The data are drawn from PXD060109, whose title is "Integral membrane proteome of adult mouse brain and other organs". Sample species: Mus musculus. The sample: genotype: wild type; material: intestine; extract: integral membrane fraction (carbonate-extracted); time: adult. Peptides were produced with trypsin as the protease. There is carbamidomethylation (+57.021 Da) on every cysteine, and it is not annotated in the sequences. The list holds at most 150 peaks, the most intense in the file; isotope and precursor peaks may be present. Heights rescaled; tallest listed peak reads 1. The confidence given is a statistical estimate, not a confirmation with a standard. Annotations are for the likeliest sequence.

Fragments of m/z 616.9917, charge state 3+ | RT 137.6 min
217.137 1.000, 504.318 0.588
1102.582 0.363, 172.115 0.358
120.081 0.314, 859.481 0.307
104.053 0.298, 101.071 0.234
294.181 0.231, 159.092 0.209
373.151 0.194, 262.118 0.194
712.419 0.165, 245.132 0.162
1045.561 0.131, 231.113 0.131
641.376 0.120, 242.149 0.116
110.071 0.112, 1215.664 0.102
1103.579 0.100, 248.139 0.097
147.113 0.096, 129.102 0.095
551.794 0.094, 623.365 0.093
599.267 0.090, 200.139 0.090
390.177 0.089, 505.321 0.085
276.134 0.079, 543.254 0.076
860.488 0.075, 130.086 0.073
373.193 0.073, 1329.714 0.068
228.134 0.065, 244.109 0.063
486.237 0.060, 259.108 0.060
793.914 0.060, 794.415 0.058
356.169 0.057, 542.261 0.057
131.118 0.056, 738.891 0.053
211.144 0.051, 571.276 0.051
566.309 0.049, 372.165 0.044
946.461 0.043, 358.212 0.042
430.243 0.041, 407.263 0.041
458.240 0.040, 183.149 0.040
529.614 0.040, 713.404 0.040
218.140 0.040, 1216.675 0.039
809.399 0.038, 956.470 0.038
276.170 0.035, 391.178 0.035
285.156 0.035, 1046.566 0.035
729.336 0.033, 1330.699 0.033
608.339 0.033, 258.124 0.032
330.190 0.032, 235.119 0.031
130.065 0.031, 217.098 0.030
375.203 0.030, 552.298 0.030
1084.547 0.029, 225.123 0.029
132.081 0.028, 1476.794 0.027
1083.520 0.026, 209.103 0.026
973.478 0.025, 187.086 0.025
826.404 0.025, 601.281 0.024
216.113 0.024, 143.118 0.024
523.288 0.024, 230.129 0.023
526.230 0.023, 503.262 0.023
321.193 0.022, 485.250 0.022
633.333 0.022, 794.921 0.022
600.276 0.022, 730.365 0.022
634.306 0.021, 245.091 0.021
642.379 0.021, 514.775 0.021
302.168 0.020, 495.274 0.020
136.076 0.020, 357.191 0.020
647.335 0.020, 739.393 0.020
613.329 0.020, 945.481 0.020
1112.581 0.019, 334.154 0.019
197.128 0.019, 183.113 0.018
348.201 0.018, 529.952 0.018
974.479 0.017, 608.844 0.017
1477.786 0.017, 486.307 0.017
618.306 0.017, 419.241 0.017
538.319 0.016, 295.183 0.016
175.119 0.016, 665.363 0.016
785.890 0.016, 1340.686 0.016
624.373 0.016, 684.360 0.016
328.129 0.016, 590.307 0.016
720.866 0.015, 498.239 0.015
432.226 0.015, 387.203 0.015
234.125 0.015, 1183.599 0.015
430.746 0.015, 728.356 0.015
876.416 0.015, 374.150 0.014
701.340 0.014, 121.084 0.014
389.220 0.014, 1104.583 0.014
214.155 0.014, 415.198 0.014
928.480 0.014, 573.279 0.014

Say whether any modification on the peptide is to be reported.
No modification to report.

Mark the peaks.
147.11 = y1; 294.18 = y2; 407.26 = y3; 504.32 = y4; 641.38 = y5; 321.19 = y5^2+; 712.42 = y6; 859.48 = y7; 430.24 = y7^2+; 1045.56 = y8; 523.29 = y8^2+; 1102.58 = y9; 551.79 = y9^2+; 1215.66 = y10; 608.34 = y10^2+; 1329.71 = y11; 665.36 = y11^2+; 1476.79 = y12; 738.89 = y12^2+; 245.13 = b2; 373.19 = b3; 634.31 = b5; 129.10 = y1-18; 130.09 = y1-17; 276.17 = y2-18; 486.31 = y4-18; 348.20 = y6-17^2+; 514.78 = y8-17^2+; 730.37 = b6-17; 217.14 = a2; 183.15 = int. PI-28; 200.14 = int. NL-28; 209.10 = int. AH; 211.14 = int. PI; 214.16 = int. LQ-28; 216.11 = int. GW-28; 228.13 = int. NL; 234.13 = int. FN-28; 235.12 = int. HP; 242.15 = int. LQ; 244.11 = int. GW; 248.14 = int. QF-28; 262.12 = int. FN; 276.13 = int. QF; 285.16 = int. NLG; 334.15 = int. WF; 356.17 = int. FAH; 357.19 = int. LGW; 358.21 = int. PIF; 375.20 = int. FNL; 389.22 = int. LQF; 390.18 = int. QFN; 391.18 = int. GWF; 419.24 = int. AHPI; 432.23 = int. FNLG; 495.27 = int. HPIF; 503.26 = int. LQFN; 101.07 = imm(Q); 104.05 = imm(M); 110.07 = imm(H); 120.08 = imm(F); 159.09 = imm(W); 121.08 = imm(F) M+1; 218.14 = a2 M+1; 295.18 = y2 M+1; 430.75 = y7^2+ M+1; 505.32 = y4 M+1; 552.30 = y9^2+ M+1; 608.84 = y10^2+ M+1; 642.38 = y5 M+1; 739.39 = y12^2+ M+1; 860.49 = y7 M+1; 1046.57 = y8 M+1; 1103.58 = y9 M+1; 1104.58 = y9 M+2; 1216.68 = y10 M+1; 1477.79 = y12 M+1

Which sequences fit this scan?
- MLQFNLGWFAHPIFK (very high, 99%)

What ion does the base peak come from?
The ion a2 gives the peak at m/z 217.137; it corresponds to the first 2 residues (ML), charge 1+, minus CO.

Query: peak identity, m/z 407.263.
The ion y3 accounts for m/z 407.263: the last 3 residues (IFK), charge 1+.